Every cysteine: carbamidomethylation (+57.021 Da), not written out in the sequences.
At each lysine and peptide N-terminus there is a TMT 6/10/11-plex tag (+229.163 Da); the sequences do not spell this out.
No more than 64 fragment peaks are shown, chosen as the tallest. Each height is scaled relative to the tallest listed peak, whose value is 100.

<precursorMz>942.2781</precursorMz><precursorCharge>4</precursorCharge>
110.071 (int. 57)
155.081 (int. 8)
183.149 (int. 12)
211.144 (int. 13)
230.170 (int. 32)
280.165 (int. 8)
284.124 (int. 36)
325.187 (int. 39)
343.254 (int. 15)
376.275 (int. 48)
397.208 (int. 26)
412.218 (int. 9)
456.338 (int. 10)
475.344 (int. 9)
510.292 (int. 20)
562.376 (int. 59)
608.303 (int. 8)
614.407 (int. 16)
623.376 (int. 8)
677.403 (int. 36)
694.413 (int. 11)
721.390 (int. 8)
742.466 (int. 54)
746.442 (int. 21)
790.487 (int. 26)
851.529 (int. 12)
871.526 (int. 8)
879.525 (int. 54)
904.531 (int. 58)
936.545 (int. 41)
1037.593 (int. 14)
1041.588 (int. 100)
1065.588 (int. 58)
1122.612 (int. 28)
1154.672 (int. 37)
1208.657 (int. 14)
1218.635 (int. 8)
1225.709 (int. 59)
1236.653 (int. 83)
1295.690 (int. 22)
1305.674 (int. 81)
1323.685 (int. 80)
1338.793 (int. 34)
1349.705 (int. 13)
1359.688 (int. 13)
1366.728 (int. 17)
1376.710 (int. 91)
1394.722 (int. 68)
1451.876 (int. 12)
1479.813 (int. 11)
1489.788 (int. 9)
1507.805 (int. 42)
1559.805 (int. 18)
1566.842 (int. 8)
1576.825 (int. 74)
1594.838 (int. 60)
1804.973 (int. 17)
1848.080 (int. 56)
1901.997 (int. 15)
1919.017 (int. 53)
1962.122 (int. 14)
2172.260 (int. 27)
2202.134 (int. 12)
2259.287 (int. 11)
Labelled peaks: 376.275 y1 +K, 475.344 y2 +V, 562.376 y3 +S, 677.403 y4 +D, 790.487 y5 +I, 904.531 y6 +N, 1041.588 y7 +H, 1154.672 y8 +L, 1225.709 y9 +A, 1338.793 y10 +I, 1451.876 y11 +L, 1848.080 y15, 1962.122 y16 +N, 2172.260 y18 +PL, 2259.287 y19 +S, 343.254 b1 +L, 456.338 b2 +L, 614.407 b4 +GT, 742.466 b5 +Q, 879.525 b6 +H, 936.545 b7 +G, 1065.588 b8 +E, 1122.612 b9 +G, 1236.653 b10 +N, 1323.685 b11 +S, 1394.722 b12 +A, 1507.805 b13 +L, 1594.838 b14 +S, 1804.973 b16 +PL, 1919.017 b17 +N, 2202.134 b20 +PGE, 1218.635 b10-H2O, 1305.674 b11-H2O, 1376.710 b12-H2O, 1489.788 b13-H2O, 1901.997 b17-NH3, 1479.813 b27-H2O^2+, 851.529 a6, 1037.593 a8, 1208.657 a10, 1295.690 a11, 1366.728 a12, 1566.842 a14, 155.081 internal-PG, 183.149 internal-PL-CO, 211.144 internal-PL, 284.124 internal-PGE, 325.187 internal-PLN, 397.208 internal-PGEL, 412.218 internal-SPLN, 510.292 internal-PGELL, 608.303 internal-PLNPGE, 623.376 internal-PGELLI, 110.071 Imm-H, 230.170 whole tag
Candidate peptides: {"LLGTQHGEGNSALSPLNPGELLIALHNIDSVK": 0.99}
Calculated monoisotopic mass: 3765.0831 Da | Precursor error: +0.1 ppm | Explained intensity: 91% | Cleavages seen: 27 of 31 | Species: Homo sapiens | Order not fixed by the main ion series: G3-T4, P15-L16, P18-E20

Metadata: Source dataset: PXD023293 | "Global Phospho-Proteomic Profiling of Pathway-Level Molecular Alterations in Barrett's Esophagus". Sample: Homo sapiens. Sample conditions: material: esophageal biopsy; multiplexed: Barrett's esophagus, paired adjacent normal and non-Barrett's control biopsies. The proteins had been digested by trypsin. Source instrument: Q Exactive HF-X. These are deconvoluted peaks, so an ion of higher charge, the precursor included, can appear at its 1+ m/z.